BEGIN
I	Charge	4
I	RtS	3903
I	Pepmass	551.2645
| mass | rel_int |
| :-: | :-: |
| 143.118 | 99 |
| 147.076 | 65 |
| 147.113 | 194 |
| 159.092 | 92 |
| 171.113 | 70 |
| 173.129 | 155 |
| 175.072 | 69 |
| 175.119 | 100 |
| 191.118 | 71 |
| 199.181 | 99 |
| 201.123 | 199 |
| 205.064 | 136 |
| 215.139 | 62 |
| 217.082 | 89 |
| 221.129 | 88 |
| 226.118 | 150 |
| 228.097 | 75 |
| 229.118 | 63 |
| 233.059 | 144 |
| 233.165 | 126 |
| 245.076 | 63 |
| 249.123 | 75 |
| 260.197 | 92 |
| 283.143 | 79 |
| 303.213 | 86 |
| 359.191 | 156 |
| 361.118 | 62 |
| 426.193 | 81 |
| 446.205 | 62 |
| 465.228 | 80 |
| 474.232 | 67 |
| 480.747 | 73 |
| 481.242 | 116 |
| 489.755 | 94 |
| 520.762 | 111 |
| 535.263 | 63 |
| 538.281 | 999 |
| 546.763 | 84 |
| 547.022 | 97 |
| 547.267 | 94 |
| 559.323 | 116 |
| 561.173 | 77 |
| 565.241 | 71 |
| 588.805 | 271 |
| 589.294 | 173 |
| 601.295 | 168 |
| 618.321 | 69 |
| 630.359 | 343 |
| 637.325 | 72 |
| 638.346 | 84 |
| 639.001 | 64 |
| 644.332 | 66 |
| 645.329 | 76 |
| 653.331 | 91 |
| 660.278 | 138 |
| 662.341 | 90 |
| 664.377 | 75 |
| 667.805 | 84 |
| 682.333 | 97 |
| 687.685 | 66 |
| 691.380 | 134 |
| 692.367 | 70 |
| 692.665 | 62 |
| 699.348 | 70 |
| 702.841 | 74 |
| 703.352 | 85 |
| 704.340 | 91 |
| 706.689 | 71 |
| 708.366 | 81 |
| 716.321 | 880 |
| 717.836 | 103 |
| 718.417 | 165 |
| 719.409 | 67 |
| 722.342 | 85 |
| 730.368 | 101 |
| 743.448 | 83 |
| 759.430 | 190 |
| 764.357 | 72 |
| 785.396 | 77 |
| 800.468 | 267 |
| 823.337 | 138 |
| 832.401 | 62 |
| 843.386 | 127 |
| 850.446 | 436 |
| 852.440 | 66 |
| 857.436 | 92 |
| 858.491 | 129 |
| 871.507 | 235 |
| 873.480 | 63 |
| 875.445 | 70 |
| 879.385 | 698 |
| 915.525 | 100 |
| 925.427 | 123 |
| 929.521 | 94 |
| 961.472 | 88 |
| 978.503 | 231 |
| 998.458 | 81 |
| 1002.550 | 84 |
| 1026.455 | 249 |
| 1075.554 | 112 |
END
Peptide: DIRESDYFTPQGEFRVDK, confident
Calculated mass: 2201.0389 Da
Explained intensity: 45%
Cleavages seen: 10 of 17
From protein: Dolichyl-diphosphooligosaccharide--protein glycosyltransferase subunit STT3B (STT3B, Q8TCJ2)
Position in protein: 689-706
Organism: Homo sapiens
Precursor neutral mass: 2201.029 Da
Order not fixed by the main ion series: D1-I2, R3-S5, G12-E13, F14-D17
Fragment matches: y1 (147.11), a2 (201.12), internal ES (217.08), internal PQ (226.12), b2 (229.12), b4-NH3^2 (249.12), internal PQG (283.14), y9^3 (359.19), internal FTPQ (474.23), y8-H2O^2 (480.75), y8-NH3^2 (481.24), y8^2 (489.76), y9^2 (538.28), p-H2O^4 (546.76), y10^2 (588.81), b5 (601.30), y11-H2O^2 (653.33), y11^2 (662.34), y5 (664.38), b11-H2O^2 (667.81), b6 (716.32), y7 (850.45), b7 (879.39), y8-NH3 (961.47), y8 (978.50), a8 (998.46), b8 (1026.46), y9 (1075.55)

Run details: This one is from Homo sapiens. Recorded for this sample: strain: NB4; material: cells; medium: RPMI-1640; method: label-free nanoLC-MS/MS, Q Exactive, Top10 HCD. The protein sample was treated with trypsin for digestion. Fragmentation type: HCD.